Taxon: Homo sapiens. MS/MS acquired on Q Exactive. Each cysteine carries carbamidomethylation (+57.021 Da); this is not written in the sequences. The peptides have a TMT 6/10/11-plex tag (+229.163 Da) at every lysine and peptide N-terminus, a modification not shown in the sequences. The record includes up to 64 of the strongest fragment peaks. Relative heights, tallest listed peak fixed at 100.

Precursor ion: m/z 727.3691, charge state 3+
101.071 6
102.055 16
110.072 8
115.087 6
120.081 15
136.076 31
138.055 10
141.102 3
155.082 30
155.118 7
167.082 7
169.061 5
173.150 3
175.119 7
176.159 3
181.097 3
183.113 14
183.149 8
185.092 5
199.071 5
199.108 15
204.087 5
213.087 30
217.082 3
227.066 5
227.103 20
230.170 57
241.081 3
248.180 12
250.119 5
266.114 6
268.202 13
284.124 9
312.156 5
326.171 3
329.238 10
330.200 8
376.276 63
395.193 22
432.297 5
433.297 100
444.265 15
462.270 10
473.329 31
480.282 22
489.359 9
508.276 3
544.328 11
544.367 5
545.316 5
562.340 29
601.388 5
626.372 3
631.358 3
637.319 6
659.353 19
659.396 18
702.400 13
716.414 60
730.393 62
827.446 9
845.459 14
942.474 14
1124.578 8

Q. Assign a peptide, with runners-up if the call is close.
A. VDTNAPDLS(ph)LEGPEGK
Estimated confidence: 0.99

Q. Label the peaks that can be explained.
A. 102.055 [immonium E]; 155.082 [GP internal]; 185.092 [PD-CO internal]; 199.071 [DT-H2O internal]; 199.108 [PE-CO internal]; 213.087 [PD internal]; 217.082 [DT internal]; 227.103 [PE internal]; 230.170 [whole tag]; 284.124 [APD internal]; 326.171 [PDL internal]; 329.238 [b1]; 330.200 [y4^2]; 376.276 [y1]; 433.297 [y2]; 444.265 [b2]; 544.328 [y3-H2O]; 545.316 [b3]; 562.340 [y3]; 631.358 [a4]; 659.353 [b4]; 659.396 [y4]; 702.400 [a5]; 716.414 [y5]; 730.393 [b5]; 827.446 [b6]; 845.459 [y6]; 942.474 [b7]; 1124.578 [b9-H3PO4]

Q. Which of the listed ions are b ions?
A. b1, b2, b3, b4, b5, b6 and b7.

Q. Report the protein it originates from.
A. Neuroblast differentiation-associated protein AHNAK (AHNAK, Q09666), residues 1034 to 1049.

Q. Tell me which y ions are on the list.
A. y1, y2, y3, y4, y5 and y6.

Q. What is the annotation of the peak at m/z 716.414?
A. Identity of m/z 716.414: y5 - the last 5 residues (GPEGK), charge 1+.